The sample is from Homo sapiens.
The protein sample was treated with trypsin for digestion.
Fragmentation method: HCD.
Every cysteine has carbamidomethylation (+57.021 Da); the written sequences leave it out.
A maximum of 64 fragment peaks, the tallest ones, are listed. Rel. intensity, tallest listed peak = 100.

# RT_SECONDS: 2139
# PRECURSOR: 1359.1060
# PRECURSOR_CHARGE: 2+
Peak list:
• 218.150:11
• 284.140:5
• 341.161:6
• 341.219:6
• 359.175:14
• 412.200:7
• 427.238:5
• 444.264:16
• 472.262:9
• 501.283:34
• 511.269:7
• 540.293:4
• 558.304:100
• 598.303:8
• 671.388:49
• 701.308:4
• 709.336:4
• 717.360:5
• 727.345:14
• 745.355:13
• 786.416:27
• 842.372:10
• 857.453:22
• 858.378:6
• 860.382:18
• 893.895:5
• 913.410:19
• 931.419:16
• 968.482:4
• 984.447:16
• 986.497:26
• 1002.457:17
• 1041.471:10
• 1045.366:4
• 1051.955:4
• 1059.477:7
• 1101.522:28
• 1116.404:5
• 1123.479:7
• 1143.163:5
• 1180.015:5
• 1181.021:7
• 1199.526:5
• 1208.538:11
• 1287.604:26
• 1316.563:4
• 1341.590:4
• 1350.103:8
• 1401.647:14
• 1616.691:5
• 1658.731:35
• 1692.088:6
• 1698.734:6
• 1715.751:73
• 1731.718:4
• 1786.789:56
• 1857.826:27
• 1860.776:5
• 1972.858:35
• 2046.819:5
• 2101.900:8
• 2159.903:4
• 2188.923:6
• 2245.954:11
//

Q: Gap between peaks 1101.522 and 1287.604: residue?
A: The interval measures 186.082 and matches tryptophan (W), residue mass 186.079.

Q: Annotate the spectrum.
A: 218.15: y2, 501.28: y4, 558.30: y5, 671.39: y6, 786.42: y7, 857.45: y8, 986.50: y9, 1101.52: y10, 1287.60: y11, 1401.65: y12, 1658.73: y14, 1715.75: y15, 858.38: y15++, 1786.79: y16, 893.90: y16++, 1857.83: y17, 1972.86: y18, 2101.90: y19, 2188.92: y20, 2245.95: y21, 1123.48: y21++, 1180.02: y22++, 1208.54: y23++, 359.18: b4, 472.26: b5, 745.36: b8, 860.38: b9, 931.42: b10, 1002.46: b11, 1059.48: b12, 1316.56: b14, 1616.69: b16, 1731.72: b17, 2046.82: b20, 2159.90: b21, 968.48: y9-H2O, 1698.73: y15-NH3, 1199.53: y23-H2O++, 284.14: b3-H2O, 341.16: b4-H2O, 511.27: b6-H2O, 598.30: b7-H2O, 727.35: b8-H2O, 842.37: b9-H2O, 913.41: b10-H2O, 984.45: b11-H2O, 1041.47: b12-H2O, 444.26: a5, 717.36: a8, 1350.10: precursor-H2O++, 341.22: int. GIGL, 412.20: int. GPWA

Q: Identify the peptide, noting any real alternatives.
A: MGIGLGSEN[Deamidated]AAGPCNWDEADIGPWAK
Posterior probability: 98%
Next best: none found

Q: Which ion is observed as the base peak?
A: At m/z 558.304 the ion is y5, which denotes the last 5 residues (GPWAK), charge 1+.